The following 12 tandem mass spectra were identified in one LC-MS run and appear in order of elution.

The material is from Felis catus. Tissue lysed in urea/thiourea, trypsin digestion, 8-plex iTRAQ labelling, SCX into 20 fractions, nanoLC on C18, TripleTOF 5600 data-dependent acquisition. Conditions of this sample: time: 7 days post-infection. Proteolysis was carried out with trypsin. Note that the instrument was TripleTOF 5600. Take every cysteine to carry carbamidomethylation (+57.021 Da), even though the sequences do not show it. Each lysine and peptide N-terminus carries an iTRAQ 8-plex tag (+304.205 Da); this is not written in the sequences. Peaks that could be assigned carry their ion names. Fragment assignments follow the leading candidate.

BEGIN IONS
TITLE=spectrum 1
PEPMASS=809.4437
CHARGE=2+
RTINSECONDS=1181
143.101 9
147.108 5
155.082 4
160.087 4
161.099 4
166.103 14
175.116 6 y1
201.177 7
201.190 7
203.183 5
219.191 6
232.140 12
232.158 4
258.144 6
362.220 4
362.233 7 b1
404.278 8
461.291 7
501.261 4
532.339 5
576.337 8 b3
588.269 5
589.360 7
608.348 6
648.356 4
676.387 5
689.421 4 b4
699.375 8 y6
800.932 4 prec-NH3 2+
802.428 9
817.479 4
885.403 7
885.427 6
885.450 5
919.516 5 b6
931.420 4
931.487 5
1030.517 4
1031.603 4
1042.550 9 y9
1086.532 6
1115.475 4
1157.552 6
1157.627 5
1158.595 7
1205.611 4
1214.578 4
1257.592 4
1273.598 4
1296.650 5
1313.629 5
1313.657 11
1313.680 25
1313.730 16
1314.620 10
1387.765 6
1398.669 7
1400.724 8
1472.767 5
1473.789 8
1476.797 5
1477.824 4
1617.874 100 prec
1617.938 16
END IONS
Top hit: GVDLTEPTQPTR
Match confidence: 90%
Other possibilities: none
Calculated mass: 1616.8677 Da
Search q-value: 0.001
Protein match: RAB5A, member RAS oncogene family (RAB5A, A0ABI7X7R5)
Neutral mass: 1616.873 Da
Order taken from the database: V2-D3, T5-E6, P7-T11
Apparently also in the isolation window: GVQVETISPGDGR, charge 2, m/z 809.94; its peaks: 232.140 y2; 588.269 y6; 589.360 b3; 1030.517 y10; 1031.603 b7

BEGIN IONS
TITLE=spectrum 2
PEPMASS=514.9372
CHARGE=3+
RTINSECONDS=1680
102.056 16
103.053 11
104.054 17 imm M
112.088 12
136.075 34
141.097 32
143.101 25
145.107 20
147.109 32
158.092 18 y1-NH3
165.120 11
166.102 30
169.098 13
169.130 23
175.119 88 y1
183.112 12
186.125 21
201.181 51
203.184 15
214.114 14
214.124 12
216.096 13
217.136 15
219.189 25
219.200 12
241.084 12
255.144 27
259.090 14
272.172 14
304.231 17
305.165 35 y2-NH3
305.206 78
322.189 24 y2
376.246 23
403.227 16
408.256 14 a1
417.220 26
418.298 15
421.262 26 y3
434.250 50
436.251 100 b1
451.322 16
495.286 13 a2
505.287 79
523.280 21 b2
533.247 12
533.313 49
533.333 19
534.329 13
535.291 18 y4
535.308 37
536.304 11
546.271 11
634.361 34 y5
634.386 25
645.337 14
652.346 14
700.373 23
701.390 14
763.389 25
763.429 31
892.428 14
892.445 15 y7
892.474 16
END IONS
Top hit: MSQEEVNVFR
Match confidence: 99%
Other possibilities: none
Calculated mass: 1541.7815 Da
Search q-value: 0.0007
Protein match: Probable ATP-dependent RNA helicase DDX46 (DDX46, A0ABI7ZQW6)
Neutral mass: 1541.790 Da
Order taken from the database: none

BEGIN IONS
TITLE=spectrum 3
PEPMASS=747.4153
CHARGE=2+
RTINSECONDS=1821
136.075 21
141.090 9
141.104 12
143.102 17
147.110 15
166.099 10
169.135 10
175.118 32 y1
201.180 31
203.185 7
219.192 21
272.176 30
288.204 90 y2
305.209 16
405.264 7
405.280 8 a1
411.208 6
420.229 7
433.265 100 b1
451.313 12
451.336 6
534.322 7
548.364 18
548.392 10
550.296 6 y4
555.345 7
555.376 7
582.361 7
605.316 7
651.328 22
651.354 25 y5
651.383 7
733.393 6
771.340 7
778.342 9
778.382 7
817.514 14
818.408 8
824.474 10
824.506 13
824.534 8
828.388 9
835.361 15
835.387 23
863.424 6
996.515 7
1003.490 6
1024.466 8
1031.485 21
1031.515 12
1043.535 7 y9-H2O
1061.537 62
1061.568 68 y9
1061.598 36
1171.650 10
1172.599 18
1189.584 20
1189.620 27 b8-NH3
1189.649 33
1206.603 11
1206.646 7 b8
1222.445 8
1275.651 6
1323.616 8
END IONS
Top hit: QPVVDTFDIR
Match confidence: 99%
Other possibilities: none
Calculated mass: 1492.8192 Da
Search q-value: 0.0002
Protein match: Histone-arginine methyltransferase CARM1 (CARM1, A0ABI8ALC8)
Neutral mass: 1492.816 Da
Order taken from the database: P2-D5, F7-D8

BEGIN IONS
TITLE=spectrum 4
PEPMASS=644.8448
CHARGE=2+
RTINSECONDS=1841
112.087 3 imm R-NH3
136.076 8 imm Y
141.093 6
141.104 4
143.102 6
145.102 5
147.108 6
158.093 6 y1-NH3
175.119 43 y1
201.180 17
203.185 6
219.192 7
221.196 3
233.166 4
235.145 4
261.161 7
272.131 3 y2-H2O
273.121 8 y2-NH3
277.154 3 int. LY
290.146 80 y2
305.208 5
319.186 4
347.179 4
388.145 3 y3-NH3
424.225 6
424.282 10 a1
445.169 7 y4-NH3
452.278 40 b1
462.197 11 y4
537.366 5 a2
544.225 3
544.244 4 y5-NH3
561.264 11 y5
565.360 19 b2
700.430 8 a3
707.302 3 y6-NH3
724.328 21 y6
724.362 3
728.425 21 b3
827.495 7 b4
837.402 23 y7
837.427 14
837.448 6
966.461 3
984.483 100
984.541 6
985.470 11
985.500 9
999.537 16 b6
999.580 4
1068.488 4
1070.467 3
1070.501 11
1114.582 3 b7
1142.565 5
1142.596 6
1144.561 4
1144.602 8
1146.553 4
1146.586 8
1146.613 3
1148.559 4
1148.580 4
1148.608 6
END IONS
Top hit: FLYVGDDR
Match confidence: 99%
Other possibilities: none
Calculated mass: 1287.6766 Da
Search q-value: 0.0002
Protein match: Guanine deaminase (GDA, A0ABI7ZYE6)
Neutral mass: 1287.675 Da
Order taken from the database: G5-D6

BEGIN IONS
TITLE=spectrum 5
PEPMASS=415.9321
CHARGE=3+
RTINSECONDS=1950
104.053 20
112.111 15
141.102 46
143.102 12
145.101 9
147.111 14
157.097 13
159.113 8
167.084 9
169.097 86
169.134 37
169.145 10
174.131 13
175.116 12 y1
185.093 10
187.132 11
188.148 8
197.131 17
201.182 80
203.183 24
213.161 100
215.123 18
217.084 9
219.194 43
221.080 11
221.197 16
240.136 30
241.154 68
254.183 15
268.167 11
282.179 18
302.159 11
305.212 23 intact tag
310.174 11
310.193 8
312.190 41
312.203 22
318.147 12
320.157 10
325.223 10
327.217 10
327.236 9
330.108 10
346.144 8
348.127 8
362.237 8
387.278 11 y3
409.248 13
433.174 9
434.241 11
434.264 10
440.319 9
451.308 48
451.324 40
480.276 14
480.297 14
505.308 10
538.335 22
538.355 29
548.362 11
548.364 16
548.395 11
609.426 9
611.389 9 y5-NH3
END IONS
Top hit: EAIQLIVR
Match confidence: 85%
Other possibilities: none
Calculated mass: 1244.7759 Da
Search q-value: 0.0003
Protein match: Phosphoglucomutase-1 (PGM1, A0ABI7YCI6)
Neutral mass: 1244.774 Da
Order taken from the database: E1-L5, I6-V7

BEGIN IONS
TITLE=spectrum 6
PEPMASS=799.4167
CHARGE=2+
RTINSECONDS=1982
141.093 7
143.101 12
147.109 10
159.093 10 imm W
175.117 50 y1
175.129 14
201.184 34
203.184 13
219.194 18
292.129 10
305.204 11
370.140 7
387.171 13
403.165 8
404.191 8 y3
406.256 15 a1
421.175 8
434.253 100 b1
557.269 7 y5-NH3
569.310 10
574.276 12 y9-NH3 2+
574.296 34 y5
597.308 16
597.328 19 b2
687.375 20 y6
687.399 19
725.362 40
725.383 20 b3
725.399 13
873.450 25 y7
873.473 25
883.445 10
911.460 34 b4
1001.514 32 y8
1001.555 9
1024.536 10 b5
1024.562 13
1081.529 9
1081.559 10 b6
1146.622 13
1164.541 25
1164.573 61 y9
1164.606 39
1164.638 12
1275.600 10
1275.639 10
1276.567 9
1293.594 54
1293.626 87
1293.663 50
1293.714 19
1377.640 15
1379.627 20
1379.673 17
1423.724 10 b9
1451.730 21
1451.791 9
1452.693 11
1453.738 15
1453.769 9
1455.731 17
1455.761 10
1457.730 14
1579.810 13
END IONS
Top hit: EYQWIGLNDR
Match confidence: 99%
Other possibilities: none
Calculated mass: 1596.8203 Da
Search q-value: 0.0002
Protein match: Brevican core protein (BCAN, A0ABI7WQN2)
Neutral mass: 1596.819 Da
Order taken from the database: N8-D9

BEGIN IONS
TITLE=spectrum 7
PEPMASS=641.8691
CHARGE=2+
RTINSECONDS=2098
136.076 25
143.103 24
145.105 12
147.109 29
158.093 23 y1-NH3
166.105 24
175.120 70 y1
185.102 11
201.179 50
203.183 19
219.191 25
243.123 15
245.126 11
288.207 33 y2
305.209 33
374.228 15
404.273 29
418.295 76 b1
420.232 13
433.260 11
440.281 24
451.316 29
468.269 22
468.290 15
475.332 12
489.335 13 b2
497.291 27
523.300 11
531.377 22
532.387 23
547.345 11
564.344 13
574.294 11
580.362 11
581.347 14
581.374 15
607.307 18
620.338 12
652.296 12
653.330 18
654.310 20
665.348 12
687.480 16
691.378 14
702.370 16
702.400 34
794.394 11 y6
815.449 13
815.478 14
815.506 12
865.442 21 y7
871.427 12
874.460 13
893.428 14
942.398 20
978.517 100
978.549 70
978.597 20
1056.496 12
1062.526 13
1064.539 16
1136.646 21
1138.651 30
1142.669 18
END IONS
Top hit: LATEFELR
Match confidence: 95%
Other possibilities: none
Calculated mass: 1281.7236 Da
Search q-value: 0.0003
Protein match: CCR4-NOT transcription complex subunit 1 (CNOT1, A0ABI7VZ54)
Neutral mass: 1281.724 Da
Order taken from the database: T3-E6

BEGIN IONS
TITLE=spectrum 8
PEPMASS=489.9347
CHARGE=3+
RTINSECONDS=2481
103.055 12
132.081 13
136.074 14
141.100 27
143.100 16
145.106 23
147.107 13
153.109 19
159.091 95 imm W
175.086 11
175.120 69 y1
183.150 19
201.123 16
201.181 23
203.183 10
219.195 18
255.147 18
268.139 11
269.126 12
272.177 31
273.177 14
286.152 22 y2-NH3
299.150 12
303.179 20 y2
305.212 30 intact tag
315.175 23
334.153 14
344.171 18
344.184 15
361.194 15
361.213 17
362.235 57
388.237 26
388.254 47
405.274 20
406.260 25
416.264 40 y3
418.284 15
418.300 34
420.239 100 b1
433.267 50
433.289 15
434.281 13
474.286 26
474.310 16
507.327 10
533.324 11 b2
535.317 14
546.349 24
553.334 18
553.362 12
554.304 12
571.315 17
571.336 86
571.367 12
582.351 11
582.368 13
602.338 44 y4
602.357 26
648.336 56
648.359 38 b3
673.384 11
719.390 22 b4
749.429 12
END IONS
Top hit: DIDAFWLQR
Match confidence: 99%
Other possibilities: none
Calculated mass: 1466.7825 Da
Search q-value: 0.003
Protein match: U5 small nuclear ribonucleoprotein 200 kDa helicase (SNRNP200, A0ABI7YFE0)
Neutral mass: 1466.782 Da
Order taken from the database: none

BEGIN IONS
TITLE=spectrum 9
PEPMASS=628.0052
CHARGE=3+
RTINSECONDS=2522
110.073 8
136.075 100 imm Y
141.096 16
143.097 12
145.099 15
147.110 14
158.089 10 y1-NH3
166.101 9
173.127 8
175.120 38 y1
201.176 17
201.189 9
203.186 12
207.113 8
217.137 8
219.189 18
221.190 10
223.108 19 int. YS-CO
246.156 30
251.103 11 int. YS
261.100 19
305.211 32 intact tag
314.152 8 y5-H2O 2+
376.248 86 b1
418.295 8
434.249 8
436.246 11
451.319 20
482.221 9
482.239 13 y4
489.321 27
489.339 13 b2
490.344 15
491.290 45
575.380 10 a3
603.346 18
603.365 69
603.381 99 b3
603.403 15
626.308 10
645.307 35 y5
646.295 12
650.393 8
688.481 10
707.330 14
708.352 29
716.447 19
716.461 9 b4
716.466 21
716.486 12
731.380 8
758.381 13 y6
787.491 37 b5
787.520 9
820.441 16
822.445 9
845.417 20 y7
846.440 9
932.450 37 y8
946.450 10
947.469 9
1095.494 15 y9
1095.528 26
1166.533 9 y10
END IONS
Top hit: ALNLAYSSIYGSYR
Match confidence: 99%
Other possibilities: none
Calculated mass: 1880.9939 Da
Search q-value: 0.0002
Protein match: Cytoplasmic FMR1-interacting protein (CYFIP1, M3WIC1)
Neutral mass: 1880.994 Da
Order taken from the database: G11-Y13

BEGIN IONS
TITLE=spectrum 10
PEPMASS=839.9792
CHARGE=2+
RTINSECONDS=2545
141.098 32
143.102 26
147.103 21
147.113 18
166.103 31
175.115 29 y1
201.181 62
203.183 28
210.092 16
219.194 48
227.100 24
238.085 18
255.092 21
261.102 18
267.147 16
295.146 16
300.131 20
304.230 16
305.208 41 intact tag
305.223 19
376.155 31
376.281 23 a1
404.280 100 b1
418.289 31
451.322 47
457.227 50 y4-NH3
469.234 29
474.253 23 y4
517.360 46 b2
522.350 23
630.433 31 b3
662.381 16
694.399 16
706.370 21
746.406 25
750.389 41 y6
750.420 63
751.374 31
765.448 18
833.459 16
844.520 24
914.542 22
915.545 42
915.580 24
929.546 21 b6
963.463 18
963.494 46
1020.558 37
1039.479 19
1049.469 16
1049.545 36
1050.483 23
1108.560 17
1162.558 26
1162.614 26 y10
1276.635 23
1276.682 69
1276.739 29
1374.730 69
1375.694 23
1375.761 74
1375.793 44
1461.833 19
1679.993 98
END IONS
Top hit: VLLSPDYLPAMR
Match confidence: 90%
Other possibilities: none
Calculated mass: 1677.9431 Da
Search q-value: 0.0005
Protein match: HECT-type E3 ubiquitin transferase (HUWE1, A0ABI7WBH8)
Neutral mass: 1677.944 Da
Order taken from the database: S4-D6, Y7-L8, P9-M11

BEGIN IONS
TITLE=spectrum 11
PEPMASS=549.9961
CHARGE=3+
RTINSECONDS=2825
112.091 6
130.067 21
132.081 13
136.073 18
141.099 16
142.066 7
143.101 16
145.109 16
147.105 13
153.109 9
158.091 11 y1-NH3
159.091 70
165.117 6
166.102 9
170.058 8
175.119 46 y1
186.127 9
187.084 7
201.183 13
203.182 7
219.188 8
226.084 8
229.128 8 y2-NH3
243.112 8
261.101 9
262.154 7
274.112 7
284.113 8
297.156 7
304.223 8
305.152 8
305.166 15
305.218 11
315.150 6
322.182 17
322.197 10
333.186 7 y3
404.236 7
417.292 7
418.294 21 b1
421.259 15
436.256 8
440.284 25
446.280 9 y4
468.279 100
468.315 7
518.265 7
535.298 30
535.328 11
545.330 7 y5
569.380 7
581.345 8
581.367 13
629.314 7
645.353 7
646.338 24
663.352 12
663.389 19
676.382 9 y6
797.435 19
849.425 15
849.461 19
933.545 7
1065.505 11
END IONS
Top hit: LLSPGSLMVLSAR
Match confidence: 90%
Other possibilities: none
Calculated mass: 1646.9696 Da
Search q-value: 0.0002
Protein match: Sepiapterin reductase (SPR, A0ABI7XKL8)
Neutral mass: 1646.966 Da
Order taken from the database: L2-L7, S11-A12

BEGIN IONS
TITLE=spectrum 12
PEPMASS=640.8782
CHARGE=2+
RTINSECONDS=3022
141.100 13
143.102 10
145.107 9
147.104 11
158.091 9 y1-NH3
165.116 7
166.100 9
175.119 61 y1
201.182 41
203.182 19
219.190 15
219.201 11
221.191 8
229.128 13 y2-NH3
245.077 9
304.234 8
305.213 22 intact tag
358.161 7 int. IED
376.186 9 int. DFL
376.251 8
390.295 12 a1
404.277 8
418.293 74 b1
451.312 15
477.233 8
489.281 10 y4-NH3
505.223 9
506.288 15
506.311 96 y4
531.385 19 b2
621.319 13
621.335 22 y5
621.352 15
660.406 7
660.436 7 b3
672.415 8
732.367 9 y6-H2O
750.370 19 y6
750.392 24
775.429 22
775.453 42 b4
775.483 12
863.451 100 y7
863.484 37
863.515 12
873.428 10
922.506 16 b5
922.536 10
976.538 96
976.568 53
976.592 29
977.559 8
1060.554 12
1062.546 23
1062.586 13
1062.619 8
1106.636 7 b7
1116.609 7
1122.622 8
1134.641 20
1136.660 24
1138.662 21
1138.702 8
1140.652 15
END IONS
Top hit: LIEDFLAR
Match confidence: 99%
Other possibilities: none
Calculated mass: 1279.7443 Da
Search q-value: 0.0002
Protein match: Trafficking protein particle complex subunit (TRAPPC3, A0ABI7YB05)
Neutral mass: 1279.742 Da
Order taken from the database: L6-A7